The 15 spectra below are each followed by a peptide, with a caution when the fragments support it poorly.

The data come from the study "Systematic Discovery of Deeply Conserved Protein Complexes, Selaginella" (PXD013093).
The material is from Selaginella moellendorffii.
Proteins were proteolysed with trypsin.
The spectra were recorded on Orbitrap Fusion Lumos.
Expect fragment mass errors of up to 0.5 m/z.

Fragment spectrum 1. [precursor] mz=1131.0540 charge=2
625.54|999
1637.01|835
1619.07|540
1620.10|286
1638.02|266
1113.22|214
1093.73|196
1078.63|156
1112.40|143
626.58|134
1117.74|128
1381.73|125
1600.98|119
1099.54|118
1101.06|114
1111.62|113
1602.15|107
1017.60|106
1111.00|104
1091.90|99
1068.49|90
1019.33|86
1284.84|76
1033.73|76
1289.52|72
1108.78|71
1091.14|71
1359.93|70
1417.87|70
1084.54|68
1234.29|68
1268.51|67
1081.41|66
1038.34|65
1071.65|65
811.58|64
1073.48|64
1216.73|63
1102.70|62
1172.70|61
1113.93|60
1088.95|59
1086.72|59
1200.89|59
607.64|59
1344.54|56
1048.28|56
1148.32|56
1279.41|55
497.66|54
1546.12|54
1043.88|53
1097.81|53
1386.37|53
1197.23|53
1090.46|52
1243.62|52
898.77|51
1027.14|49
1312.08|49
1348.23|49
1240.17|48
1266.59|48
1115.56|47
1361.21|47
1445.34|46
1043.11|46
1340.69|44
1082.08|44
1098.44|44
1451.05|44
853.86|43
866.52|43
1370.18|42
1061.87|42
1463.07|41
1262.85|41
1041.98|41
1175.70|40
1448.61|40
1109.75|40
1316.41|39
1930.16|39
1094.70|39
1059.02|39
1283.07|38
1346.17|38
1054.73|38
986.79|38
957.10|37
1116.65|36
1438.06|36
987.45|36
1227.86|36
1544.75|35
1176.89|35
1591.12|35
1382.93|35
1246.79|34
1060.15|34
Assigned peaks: none made
Possible sequences: unidentified

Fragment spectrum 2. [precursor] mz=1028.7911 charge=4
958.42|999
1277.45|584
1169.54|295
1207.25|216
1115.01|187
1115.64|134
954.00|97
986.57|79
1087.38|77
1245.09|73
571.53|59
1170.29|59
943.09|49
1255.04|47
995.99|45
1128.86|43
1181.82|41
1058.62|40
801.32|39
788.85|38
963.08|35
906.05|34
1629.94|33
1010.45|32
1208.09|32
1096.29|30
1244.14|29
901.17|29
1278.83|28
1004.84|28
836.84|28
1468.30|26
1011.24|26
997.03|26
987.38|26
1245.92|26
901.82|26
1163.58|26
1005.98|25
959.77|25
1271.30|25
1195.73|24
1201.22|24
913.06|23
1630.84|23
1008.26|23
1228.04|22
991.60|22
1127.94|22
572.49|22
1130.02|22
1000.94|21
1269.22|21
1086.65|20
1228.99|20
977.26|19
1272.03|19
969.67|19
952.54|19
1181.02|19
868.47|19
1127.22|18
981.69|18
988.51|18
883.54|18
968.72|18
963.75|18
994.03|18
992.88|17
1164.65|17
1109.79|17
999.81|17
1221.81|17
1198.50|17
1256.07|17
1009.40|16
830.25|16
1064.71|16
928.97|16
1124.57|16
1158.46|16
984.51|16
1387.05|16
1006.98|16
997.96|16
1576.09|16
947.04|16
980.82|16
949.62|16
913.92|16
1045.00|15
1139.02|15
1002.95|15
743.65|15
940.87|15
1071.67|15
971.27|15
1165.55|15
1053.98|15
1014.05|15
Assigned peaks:
571.53  y5
958.42  y10
1128.86  y12 +GL
1004.84  y20++
1115.01  y22++ +YG
1278.83  y25++ +N(+0.98)NV
1169.54  y34+++
1207.25  y35+++ +I
1277.45  y37+++ +PI
1195.73  b23++
572.49  y5 M+1
1130.02  y12 M+1
Possible sequences:
  LGIPIIYGIDAVHGHN(+0.98)NVYGATIFPHNVGLGSAGDPDLVK (30%)
  LGIPIIYGIDAVHGHNN(+0.98)VYGATIFPHNVGLGSAGDPDLVK (30%)
  LGIPIIYGIDAVHGHNNVYGATIFPHN(+0.98)VGLGSAGDPDLVK (15%)
  LGIPIIYGIDAVHGHNNVYGATIFPHNVGLGSAGDPDLVK isolated at M+1 (5%)

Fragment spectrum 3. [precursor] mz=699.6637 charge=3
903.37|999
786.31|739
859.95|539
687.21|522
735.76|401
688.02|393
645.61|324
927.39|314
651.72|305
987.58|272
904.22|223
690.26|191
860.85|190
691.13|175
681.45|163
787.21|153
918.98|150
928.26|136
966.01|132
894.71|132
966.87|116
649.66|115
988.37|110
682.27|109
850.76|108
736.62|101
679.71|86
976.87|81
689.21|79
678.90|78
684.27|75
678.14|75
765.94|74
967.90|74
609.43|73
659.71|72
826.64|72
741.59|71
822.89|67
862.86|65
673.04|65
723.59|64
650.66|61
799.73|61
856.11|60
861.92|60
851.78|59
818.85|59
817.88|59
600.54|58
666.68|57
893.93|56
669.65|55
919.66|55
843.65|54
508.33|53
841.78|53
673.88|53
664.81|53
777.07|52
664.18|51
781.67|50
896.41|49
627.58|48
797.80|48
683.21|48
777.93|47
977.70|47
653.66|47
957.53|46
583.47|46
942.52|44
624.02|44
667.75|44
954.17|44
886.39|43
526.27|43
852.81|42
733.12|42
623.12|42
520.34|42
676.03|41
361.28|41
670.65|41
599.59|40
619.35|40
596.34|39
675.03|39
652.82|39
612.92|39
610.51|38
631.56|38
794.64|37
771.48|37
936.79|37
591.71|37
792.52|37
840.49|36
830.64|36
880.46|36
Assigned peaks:
735.76  y13++
786.31  y14++ +T
903.37  y16++ +SF
976.87  y17++ +F
651.72  y17+++
526.27  b5
684.27  b7 +TG
918.98  b17++
649.66  y11++ or b12++
Possible sequences:
  SGFSFTGDTFIHEDGTHLK isolated at M+1 (98%)
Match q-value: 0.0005; From protein: Uncharacterized protein (SELMODRAFT_444713, D8SCA8); Protein positions: 193-211; Organism: Selaginella moellendorffii

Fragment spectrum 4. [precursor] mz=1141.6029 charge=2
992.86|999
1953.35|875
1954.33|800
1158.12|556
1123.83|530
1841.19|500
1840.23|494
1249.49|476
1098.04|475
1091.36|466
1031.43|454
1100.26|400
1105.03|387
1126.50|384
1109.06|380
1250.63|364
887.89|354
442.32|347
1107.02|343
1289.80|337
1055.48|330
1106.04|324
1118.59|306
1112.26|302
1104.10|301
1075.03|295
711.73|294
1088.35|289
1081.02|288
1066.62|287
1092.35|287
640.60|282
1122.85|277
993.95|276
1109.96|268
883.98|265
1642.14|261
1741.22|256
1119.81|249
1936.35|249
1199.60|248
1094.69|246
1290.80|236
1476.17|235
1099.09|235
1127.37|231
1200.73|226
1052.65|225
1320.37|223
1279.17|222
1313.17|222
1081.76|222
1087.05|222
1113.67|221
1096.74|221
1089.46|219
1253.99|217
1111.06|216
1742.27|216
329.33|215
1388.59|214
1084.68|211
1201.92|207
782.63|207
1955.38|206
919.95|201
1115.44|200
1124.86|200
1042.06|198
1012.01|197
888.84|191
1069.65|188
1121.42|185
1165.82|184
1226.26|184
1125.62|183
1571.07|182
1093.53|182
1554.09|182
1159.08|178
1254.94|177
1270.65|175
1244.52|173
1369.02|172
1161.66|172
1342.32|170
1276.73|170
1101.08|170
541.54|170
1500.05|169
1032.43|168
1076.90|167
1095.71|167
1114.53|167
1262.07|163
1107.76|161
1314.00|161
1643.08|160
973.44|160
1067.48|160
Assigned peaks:
329.33  y3 +PGR
442.32  y4 +L
541.54  y5 +V
640.60  y6 +V
711.73  y7 +A
782.63  y8 +A
992.86  y10 +PL
1253.99  y12 +NM(+15.99)
1369.02  y13 +D
1554.09  y15 +GQ
1084.68  y21++
1289.80  b12
1500.05  b14 +PL
1571.07  b15 +A
1642.14  b16 +A
1741.22  b17 +V
1840.23  b18 +V
1953.35  b19 +L
1122.85  y11-NH3
993.95  y10 M+1
1254.94  y12 M+1
1290.80  b12 M+1
1643.08  b16 M+1
1742.27  b17 M+1
1841.19  b18 M+1
1954.33  b19 M+1
Possible sequences:
  LIIDESGGQDNM(+15.99)PLAAVVLPGR isolated at M+1 (99%)
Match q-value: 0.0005

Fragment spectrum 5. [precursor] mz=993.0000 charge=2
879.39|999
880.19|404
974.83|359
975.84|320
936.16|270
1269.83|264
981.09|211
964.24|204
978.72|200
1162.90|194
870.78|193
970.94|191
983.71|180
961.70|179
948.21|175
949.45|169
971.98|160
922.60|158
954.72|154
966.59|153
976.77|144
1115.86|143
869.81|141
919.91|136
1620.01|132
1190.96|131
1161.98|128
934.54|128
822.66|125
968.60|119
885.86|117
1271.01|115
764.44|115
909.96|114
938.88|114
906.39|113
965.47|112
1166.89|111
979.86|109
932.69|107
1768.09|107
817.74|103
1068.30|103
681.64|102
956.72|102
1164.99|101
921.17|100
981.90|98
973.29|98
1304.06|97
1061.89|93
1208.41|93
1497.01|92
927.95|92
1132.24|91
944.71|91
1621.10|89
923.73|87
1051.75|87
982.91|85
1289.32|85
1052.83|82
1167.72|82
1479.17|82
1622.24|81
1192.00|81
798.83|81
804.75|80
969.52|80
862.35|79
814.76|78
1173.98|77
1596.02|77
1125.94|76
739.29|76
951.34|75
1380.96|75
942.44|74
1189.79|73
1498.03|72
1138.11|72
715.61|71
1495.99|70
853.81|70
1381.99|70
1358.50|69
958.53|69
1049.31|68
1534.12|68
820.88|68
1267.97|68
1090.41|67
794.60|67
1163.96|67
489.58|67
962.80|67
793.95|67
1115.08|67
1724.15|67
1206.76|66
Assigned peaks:
932.69  y8
1189.79  y10 +QE
1620.01  y14
879.39  y15++ +H
794.60  b7
922.60  b8 +Q
923.73  b8 M+1
1621.10  y14 M+1
Possible sequences:
  ILHSDDIQEDTLDVEIK isolated at M+2 (75%)
  ILHSDDIQ(+0.98)EDTLDVEIK isolated at M+1 (25%)

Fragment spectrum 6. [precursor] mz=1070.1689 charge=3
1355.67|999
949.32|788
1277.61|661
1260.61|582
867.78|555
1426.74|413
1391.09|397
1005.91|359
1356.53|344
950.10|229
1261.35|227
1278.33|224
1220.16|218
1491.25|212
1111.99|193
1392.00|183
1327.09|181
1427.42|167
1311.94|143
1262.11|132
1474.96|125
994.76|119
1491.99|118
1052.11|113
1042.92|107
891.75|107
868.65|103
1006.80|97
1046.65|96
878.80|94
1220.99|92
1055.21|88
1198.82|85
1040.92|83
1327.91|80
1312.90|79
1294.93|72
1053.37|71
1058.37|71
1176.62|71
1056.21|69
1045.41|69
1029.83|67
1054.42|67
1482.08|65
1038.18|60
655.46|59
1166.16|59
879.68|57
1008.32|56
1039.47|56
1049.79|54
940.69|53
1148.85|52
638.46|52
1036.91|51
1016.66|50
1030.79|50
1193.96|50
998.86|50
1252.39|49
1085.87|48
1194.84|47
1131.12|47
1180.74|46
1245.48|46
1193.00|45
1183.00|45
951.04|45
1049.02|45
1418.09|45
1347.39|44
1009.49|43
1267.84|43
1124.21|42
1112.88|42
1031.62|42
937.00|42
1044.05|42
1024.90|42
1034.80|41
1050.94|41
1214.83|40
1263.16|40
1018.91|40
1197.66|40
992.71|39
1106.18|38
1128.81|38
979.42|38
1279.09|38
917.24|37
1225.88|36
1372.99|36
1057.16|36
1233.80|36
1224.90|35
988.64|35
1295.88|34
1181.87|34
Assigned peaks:
867.78  y16++
949.32  y17++ +Y
1005.91  y18++ +I
1111.99  y20++ +VI
1220.16  y22++ +SE
1277.61  y23++ +D
1327.09  y24++ +V
1355.67  y25++ +G
1391.09  y26++ +A
1426.74  y27++ +A
1491.25  y28++ +E
994.76  y28+++
655.46  b7
1198.82  b12
1474.96  b14 +IY
Possible sequences:
  NLEAAGVDSEVIIYPNN(+0.98)GHAFM(+15.99)NSSDEAVK (75%)
  NLEAAGVDSEVIIYPNNGHAFM(+15.99)N(+0.98)SSDEAVK (10%)
  NLEAAGVDSEVIIYPN(+0.98)NGHAFM(+15.99)NSSDEAVK (10%)

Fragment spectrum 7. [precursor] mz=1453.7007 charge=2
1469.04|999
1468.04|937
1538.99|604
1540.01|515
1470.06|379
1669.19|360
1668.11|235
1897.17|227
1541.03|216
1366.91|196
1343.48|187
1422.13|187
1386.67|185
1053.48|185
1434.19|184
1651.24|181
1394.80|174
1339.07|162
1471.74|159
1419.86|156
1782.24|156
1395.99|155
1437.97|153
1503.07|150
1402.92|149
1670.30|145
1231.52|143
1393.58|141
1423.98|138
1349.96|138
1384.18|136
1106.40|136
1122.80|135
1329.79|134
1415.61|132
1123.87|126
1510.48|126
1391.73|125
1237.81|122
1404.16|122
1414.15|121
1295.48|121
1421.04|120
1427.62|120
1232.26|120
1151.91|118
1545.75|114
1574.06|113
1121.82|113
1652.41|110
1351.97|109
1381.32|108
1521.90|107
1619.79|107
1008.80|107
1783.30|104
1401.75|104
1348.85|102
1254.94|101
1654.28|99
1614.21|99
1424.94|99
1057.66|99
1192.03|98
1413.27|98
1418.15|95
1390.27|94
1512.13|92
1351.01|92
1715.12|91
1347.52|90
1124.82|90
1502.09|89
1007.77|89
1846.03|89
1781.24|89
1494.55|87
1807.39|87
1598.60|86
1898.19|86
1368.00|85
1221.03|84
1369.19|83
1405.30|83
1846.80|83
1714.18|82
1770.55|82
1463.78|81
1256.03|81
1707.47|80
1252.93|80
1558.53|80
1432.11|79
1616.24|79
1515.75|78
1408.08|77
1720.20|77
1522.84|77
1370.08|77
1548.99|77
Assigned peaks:
1007.77  y9
1122.80  y10 +D
1468.04  y13 +PTF
1538.99  y14 +A
1668.11  y15 +E
1237.81  b10
1366.91  b11 +E
1437.97  b12 +A
1252.93  y11-NH3
1521.90  y14-NH3
1348.85  b11-H2O
1349.96  b11-NH3
1351.01  b11-NH3 M+1
1368.00  b11 M+1
1469.04  y13 M+1
1522.84  y14-NH3 M+1
1540.01  y14 M+1
Possible sequences:
  WVLVNSFYDLEAPTFDFMASELGPR isolated at M+2 (30%)

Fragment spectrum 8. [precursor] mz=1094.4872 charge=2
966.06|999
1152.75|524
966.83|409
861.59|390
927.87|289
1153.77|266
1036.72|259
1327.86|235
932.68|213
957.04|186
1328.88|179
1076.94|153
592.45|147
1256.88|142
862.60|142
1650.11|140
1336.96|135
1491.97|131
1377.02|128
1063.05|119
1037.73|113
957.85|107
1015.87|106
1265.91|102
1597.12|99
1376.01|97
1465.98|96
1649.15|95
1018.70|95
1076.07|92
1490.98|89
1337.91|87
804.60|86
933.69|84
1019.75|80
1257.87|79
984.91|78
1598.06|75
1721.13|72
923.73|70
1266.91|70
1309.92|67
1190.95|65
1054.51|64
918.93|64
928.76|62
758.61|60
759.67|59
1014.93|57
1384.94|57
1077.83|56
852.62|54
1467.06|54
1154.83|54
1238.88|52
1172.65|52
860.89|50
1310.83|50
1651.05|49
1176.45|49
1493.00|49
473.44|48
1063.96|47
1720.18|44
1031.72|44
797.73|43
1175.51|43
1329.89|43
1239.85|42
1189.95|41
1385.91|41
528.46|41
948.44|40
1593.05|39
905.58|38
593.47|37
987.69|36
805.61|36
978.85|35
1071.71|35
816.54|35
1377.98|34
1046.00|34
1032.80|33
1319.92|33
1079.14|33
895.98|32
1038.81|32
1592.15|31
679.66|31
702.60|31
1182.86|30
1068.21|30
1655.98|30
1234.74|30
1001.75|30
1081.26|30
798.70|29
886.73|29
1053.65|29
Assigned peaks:
592.45  y5
804.60  y7 +PD
861.59  y8 +G
932.68  y9 +A
1152.75  y11 +GY
1265.91  y12 +I
1336.96  y13 +A
1465.98  y14 +E
1655.98  y15 +W(+3.99)
927.87  y17++ +PT
852.62  b7
923.73  b8 +A
1036.72  b9 +I
1256.88  b11 +GY
1327.86  b12 +A
1384.94  b13 +G
1319.92  y13-NH3
905.58  b8-H2O
1018.70  b9-H2O
1238.88  b11-H2O
1309.92  b12-H2O
593.47  y5 M+1
805.61  y7 M+1
862.60  y8 M+1
933.69  y9 M+1
1037.73  b9 M+1
1153.77  y11 M+1
1257.87  b11 M+1
1266.91  y12 M+1
1328.88  b12 M+1
1337.91  y13 M+1
1385.91  b13 M+1
1467.06  y14 M+1
Possible sequences:
  GYNPTW(+3.99)EAIGYAGPDPNSM(+15.99)K (85%)
Error: +0.9 ppm; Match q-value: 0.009

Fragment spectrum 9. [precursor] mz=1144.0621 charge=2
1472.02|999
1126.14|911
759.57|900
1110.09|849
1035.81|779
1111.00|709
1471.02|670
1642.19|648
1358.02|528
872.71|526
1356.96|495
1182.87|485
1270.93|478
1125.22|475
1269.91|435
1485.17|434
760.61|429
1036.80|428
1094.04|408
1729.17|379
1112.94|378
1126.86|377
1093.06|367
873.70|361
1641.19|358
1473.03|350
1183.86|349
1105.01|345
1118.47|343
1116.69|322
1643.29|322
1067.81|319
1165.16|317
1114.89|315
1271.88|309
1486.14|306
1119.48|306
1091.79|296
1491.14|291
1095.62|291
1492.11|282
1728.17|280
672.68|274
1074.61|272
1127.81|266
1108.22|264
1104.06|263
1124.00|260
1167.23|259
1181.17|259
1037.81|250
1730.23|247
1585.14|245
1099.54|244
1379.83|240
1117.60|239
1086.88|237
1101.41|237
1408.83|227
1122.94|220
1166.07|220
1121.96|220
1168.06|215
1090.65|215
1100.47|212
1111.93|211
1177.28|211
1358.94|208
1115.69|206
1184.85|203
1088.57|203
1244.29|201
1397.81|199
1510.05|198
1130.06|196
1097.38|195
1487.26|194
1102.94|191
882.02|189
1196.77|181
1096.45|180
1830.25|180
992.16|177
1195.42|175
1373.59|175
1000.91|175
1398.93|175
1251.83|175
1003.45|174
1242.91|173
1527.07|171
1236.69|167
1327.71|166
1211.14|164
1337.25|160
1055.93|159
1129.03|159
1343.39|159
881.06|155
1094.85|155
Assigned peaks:
672.68  y6
759.57  y7 +S
872.71  y8 +L
1035.81  y9 +Y
1182.87  y10 +F
1269.91  y11 +S
1356.96  y12 +S
1471.02  y13 +N
1641.19  y15 +GL
1728.17  y16 +S
1000.91  y19++ +GNT
1527.07  b15
1251.83  y11-H2O
760.61  y7 M+1
873.70  y8 M+1
1036.80  y9 M+1
1183.86  y10 M+1
1358.02  y12 M+1
Possible sequences:
  TPSGNTSGLNSSFYLSTLEGPR isolated at M+2 (70%)
  TPSGNTSGLN(+0.98)SSFYLSTLEGPR isolated at M+1 (15%)
  TPSGN(+0.98)TSGLNSSFYLSTLEGPR isolated at M+1 (5%)

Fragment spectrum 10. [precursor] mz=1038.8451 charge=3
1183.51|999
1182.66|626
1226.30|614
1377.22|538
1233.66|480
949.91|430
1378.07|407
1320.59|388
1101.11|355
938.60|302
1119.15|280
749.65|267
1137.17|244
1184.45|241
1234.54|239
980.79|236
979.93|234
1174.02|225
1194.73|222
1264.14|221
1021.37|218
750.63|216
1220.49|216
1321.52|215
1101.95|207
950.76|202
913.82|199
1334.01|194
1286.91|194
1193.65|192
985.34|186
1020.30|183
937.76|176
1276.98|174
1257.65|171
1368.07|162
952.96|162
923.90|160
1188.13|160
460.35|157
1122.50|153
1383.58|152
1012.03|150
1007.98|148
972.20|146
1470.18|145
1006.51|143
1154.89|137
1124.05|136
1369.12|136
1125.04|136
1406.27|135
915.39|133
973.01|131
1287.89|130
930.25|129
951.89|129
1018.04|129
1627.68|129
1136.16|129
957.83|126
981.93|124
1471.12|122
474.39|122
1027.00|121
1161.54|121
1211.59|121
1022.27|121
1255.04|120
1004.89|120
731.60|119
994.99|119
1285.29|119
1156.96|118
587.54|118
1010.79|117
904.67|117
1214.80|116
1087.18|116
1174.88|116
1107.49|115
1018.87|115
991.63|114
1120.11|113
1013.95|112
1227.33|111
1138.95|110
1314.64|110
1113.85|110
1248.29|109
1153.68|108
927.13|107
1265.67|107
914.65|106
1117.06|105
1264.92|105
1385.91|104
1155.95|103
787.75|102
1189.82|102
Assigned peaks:
474.39  y3 +LWR
587.54  y4 +L
979.93  y15++
1183.51  y19++
1233.66  y20++ +T
972.20  b19++
1101.11  b21++ +EE
1182.66  b22++ +Y
1264.14  b23++ +Y
1320.59  b24++ +L
1377.22  b25++ +L
915.39  y14++ or a10
1470.18  b26++ or y25-H2O++
Possible sequences:
  GVFSSGITPPLVEADQ(+0.98)EVDEEYYLLWR isolated at M+1 (75%)

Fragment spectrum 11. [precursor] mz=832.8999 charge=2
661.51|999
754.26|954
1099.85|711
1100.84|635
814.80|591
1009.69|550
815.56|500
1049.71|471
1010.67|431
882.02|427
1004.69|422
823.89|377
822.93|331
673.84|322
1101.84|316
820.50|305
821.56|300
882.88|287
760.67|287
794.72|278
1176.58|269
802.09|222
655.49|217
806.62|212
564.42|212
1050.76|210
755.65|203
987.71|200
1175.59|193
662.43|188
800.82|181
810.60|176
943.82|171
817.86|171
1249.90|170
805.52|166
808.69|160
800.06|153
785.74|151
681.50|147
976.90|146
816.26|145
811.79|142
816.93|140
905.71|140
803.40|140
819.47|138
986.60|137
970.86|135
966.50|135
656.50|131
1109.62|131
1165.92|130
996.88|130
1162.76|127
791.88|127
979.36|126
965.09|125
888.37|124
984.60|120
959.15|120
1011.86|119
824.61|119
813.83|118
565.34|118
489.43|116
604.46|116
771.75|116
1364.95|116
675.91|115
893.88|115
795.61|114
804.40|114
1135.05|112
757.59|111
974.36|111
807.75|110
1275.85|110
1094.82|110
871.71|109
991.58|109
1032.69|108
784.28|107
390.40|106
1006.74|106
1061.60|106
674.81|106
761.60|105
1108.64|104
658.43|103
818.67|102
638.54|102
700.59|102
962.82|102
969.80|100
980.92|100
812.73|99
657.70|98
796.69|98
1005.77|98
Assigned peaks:
390.40  y3 +TNR
489.43  y4 +V
604.46  y5 +D
661.51  y6 +G
760.67  y7 +V
1049.71  y9 +W(+31.99)A
1162.76  y10 +I
1249.90  y11 +S
1364.95  y12 +D
1004.69  b9
1061.60  b10 +G
1275.85  b12 +DV
1032.69  y9-NH3
986.60  b9-H2O
823.89  parent-H2O++
662.43  y6 M+1
761.60  y7 M+1
1005.77  b9 M+1
1050.76  y9 M+1
Possible sequences:
  SNVDSIW(+31.99)AVGDVTNR (85%)
Error: +3.0 ppm; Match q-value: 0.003

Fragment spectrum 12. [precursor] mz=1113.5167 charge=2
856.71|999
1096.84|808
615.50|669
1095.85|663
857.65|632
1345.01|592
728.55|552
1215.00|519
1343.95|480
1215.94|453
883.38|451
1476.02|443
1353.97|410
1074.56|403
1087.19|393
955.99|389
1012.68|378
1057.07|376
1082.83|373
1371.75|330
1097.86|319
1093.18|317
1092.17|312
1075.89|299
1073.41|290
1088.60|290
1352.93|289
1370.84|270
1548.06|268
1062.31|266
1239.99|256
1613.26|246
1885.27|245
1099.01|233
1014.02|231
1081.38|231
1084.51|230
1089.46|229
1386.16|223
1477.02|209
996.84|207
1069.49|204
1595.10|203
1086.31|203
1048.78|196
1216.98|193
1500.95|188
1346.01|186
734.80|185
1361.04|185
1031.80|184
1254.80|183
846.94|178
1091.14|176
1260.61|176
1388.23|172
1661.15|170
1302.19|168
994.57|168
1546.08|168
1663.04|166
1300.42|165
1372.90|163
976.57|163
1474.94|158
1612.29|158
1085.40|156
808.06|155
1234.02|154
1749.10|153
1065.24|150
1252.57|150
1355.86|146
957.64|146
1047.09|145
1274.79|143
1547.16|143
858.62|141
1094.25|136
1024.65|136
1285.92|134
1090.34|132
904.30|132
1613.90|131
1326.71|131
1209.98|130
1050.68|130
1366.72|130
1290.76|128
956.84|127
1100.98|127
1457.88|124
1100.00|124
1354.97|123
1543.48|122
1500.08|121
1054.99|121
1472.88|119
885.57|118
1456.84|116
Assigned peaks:
615.50  y6
728.55  y7 +I
856.71  y8 +Q
955.99  y9 +V
1057.07  y10 +T
1215.00  y12 +TG
1343.95  y13 +E
1474.94  y14 +M
1546.08  y15 +A
1661.15  y16 +D
996.84  y19++ +MIS
883.38  b8
1012.68  b9 +E
1370.84  b13
994.57  b9-H2O
857.65  y8 M+1
956.84  y9 M+1
1215.94  y12 M+1
1547.16  y15 M+1
Possible sequences:
  AM(+31.99)MISDAMETGTVQINSAPAR (45%)
  AMM(+31.99)ISDAMETGTVQINSAPAR (40%)
From protein: NADP-dependent glyceraldehyde-3-phosphate dehydrogenase (SELMODRAFT_270375, D8QWI7); Protein positions: 432-452; Organism: Selaginella moellendorffii

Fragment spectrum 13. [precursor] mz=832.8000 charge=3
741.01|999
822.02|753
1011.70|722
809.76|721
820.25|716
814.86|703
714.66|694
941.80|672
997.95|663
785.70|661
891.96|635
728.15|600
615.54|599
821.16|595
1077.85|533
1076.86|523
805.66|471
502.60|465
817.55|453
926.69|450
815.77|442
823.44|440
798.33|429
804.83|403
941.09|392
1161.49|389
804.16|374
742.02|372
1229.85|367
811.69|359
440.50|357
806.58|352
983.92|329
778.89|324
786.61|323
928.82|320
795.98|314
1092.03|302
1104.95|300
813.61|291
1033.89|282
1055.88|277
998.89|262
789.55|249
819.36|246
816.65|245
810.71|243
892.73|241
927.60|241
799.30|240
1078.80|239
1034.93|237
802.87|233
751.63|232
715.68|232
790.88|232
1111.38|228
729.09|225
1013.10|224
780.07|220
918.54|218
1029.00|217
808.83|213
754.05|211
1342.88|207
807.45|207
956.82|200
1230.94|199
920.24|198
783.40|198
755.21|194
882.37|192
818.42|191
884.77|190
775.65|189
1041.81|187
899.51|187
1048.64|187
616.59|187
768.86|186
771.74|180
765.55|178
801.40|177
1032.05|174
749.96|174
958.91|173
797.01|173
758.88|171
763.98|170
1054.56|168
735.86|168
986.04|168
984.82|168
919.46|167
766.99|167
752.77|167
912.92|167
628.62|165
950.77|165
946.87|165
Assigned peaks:
502.60  y4
615.54  y5 +I
714.66  y6 +V
926.69  y8 +VI
758.88  y13++
1029.00  y19++
440.50  b4
785.70  b15++
891.96  b17++ +VI
941.09  b18++ +V
1104.95  b21++ +IDV
1161.49  b22++ +L
997.95  b19++ or y9
616.59  y5 M+1
715.68  y6 M+1
927.60  y8 M+1
Possible sequences:
  KVLVPVADGTEEMEAVIVIDVLR isolated at M+1 (99%)
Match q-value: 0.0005; From protein: DJ-1/PfpI domain-containing protein (SELMODRAFT_227351, D8QW13); Protein positions: 52-74; Organism: Selaginella moellendorffii

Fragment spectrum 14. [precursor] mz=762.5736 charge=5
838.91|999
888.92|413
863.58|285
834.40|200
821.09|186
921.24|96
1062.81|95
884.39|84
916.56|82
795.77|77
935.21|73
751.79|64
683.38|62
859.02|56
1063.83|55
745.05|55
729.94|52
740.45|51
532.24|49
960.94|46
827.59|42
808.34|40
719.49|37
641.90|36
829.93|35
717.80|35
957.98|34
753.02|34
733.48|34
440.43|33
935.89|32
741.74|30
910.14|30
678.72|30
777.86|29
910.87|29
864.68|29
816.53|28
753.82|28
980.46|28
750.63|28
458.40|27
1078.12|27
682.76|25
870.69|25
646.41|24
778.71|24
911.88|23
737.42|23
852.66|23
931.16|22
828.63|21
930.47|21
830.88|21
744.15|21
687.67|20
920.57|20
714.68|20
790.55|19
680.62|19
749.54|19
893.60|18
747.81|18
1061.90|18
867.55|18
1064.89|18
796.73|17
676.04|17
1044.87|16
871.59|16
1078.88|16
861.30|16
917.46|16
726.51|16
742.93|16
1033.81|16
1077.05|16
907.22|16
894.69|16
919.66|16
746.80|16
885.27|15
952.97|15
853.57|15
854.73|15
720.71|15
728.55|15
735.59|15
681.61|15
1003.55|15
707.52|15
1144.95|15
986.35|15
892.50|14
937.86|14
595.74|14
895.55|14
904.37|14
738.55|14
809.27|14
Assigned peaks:
1062.81  y10
834.40  y8-H2O
821.09  y23-H2O+++
683.38  b8-H2O
1063.83  y10 M+1
Possible sequences:
  AGETVATAVHDFEGAQTYSEKPGHNFPLTATFDAVK isolated at M+2 (45%)
  AGETVATAVHDFEGAQTYSEKPGHN(+0.98)FPLTATFDAVK isolated at M+1 (10%)

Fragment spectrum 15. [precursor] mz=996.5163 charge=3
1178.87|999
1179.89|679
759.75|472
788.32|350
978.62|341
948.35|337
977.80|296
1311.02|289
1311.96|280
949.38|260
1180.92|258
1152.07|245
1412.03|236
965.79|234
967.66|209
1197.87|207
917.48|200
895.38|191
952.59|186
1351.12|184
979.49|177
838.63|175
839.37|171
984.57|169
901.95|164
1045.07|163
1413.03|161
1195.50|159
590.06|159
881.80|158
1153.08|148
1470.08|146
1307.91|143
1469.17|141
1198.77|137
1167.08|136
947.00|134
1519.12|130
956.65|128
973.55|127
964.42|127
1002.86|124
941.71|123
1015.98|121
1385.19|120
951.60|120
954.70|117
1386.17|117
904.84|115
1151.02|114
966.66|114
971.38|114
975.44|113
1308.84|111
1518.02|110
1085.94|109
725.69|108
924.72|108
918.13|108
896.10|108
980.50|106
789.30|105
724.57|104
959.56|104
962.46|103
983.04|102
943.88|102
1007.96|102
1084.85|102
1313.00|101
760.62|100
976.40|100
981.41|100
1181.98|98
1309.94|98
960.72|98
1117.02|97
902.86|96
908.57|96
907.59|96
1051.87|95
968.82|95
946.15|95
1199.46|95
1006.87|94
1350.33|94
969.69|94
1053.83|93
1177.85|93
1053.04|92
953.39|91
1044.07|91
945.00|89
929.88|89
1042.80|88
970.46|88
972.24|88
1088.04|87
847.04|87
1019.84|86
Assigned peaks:
1178.87  y10
1307.91  y11 +E
1518.02  y13 +PL
759.75  y13++
788.32  y14++ +G
838.63  y15++ +T
895.38  y16++ +L
1167.08  y21++
1084.85  b10
1197.87  b11 +L
1311.02  b12 +L
1412.03  b13 +T
904.84  b17++
1051.87  y19++ or b20-H2O++
1179.89  y10 M+1
1198.77  b11 M+1
1308.84  y11 M+1
1311.96  b12 M+1
1413.03  b13 M+1
1519.12  y13 M+1
Possible sequences:
  FAPQPITEEALLTGPLEPTNEWYAVAK isolated at M+2 (60%)
  FAPQPITEEALLTGPLEPTN(+0.98)EWYAVAK isolated at M+1 (15%)